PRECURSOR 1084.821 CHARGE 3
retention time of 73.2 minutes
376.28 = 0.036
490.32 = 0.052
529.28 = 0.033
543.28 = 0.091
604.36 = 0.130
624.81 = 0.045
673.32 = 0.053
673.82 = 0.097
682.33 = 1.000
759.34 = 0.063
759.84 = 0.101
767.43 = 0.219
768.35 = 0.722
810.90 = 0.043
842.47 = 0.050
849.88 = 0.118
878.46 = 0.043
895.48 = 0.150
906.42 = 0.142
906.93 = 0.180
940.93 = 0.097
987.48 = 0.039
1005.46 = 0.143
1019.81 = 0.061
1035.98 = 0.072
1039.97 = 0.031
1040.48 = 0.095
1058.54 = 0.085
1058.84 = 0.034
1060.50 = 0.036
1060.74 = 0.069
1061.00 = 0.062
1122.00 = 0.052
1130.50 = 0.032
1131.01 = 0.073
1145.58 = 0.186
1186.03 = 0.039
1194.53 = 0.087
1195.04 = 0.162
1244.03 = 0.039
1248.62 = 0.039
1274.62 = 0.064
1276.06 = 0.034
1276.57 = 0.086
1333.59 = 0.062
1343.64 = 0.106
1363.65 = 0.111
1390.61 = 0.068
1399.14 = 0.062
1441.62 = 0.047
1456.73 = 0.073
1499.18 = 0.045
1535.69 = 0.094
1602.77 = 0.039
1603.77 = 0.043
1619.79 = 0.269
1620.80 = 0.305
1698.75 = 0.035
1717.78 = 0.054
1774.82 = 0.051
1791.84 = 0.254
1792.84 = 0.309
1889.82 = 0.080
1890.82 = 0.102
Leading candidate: (tmt)-ERQAQNEYDGDYIS(ph)ESYQYNNK(tmt) (confident)
PTMs: a TMT 6/10/11-plex tag on the N-terminus, phosphorylation on S14 and a TMT 6/10/11-plex tag on K22 | Formula: C131[13C]8H205N34[15N]2O52P | Theoretical neutral mass: 3251.4450 Da | Matched intensity: 85% | Cleavages seen: 15 of 21 | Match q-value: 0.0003 | Taxon: Plasmodium falciparum | Neutral mass: 3251.441 Da | Order not shown by the fragments: E1-Q5, N6-E7, G10-D11
Explained peaks:
  376.28 y1
  490.32 y2
  543.28 b7++
  604.36 y3
  624.81 b8++
  673.32 b9-H2O++
  673.82 b9-NH3++
  682.33 b9++
  759.34 b11-H2O++
  759.84 b11-NH3++
  767.43 y4
  768.35 b11++
  842.47 b5
  849.88 b12++
  878.46 y5-NH3
  895.48 y5
  906.42 b13++
  906.93 b13++ 13C
  940.93 b14-H3PO4++
  1005.46 b15-H3PO4++
  1058.54 y6
  1130.50 b17-H3PO4++
  1131.01 b17-H3PO4++ 13C
  1145.58 y7
  1194.53 b18-H3PO4++
  1195.04 b18-H3PO4++ 13C
  1248.62 b8
  1274.62 y8
  1276.06 b19-H3PO4++
  1276.57 b19-H3PO4++ 13C
  1343.64 y9-H3PO4
  1363.65 b9
  1441.62 y9
  1456.73 y10-H3PO4
  1535.69 b11
  1619.79 y11-H3PO4
  1620.80 y11-H3PO4 13C
  1698.75 b12
  1717.78 y11
  1791.84 y13-H3PO4
  1792.84 y13-H3PO4 13C
  1889.82 y13
  1890.82 y13 13C

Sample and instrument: Organism(s): Plasmodium falciparum 3D7. The sample: strain: 3D7 DiCre PP7-HA:loxP; material: schizonts (saponin-lysed parasite pellet); medium: RPMI 1640 with Albumax II in human erythrocytes; extract: SMOAC phosphopeptide enrichment, basic reversed-phase fractionation; tmt channels: vehicle (DMSO) vs rapamycin-induced PP7 disruption, 5 each; fraction: fraction 4. Digested with trypsin. Spectra were recorded on Orbitrap Eclipse using CID fragmentation.